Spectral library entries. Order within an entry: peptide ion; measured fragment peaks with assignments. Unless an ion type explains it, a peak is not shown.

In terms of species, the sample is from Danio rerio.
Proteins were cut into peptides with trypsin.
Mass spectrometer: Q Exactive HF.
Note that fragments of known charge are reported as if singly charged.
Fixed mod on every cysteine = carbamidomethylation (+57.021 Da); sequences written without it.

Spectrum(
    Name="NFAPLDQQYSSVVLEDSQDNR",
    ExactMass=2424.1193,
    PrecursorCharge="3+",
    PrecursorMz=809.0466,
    peakList={175.119: (6, "y1"), 234.124: (25, "a2"), 245.093: (8, "b2-NH3"), 262.119: (50, "b2"), 289.162: (28, "y2"), 315.145: (6, "b3-H2O"), 316.128: (8, "b3-NH3"), 326.171: (12, "int PLD"), 333.156: (52, "b3"), 404.190: (7, "y3"), 454.231: (7, "int PLDQ"), 532.252: (8, "y4"), 582.289: (12, "int PLDQQ"), 601.263: (16, "y5-H2O"), 619.280: (47, "y5"), 734.307: (57, "y6"), 745.351: (13, "int PLDQQY"), 786.371: (6, "b7"), 845.335: (7, "y7-H2O"), 846.327: (5, "y7-NH3"), 863.348: (82, "y7"), 914.439: (20, "b8"), 959.413: (5, "y8-NH3"), 976.433: (100, "y8"), 1058.476: (5, "y9-NH3"), 1060.476: (5, "b9-NH3"), 1075.500: (84, "y9"), 1077.503: (10, "b9"), 1174.570: (10, "y10"), 1233.554: (19, "b11-H2O"), 1261.604: (17, "y11"), 1332.614: (7, "b12-H2O"), 1348.638: (21, "y12"), 1350.622: (6, "b12"), 1449.688: (5, "b13"), 1511.714: (13, "y13"), 2092.981: (8, "y18")}
)
Chance of being right: 0.99

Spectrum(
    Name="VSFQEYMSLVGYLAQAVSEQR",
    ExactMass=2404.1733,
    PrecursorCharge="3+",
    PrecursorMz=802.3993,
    peakList={171.113: (6, "int AV"), 175.119: (19, "y1"), 200.102: (6, "int AQ"), 201.124: (11, "int SL"), 221.093: (6, "int GY"), 276.134: (6, "int FQ"), 303.176: (18, "y2"), 334.175: (10, "b3"), 421.169: (4, "int QEY"), 432.219: (14, "y3"), 519.254: (74, "y4"), 618.321: (65, "y5"), 689.357: (67, "y6"), 754.339: (5, "b6"), 799.396: (10, "y7-H2O"), 817.417: (76, "y7"), 888.452: (100, "y8"), 954.392: (17, "b8-H2O"), 1001.540: (29, "y9"), 1067.485: (22, "b9-H2O"), 1085.492: (14, "b9"), 1184.560: (7, "b10"), 1221.629: (37, "y11"), 1241.586: (14, "b11"), 1320.691: (6, "y12"), 1404.660: (7, "b12")}
)
Chance of being right: 0.99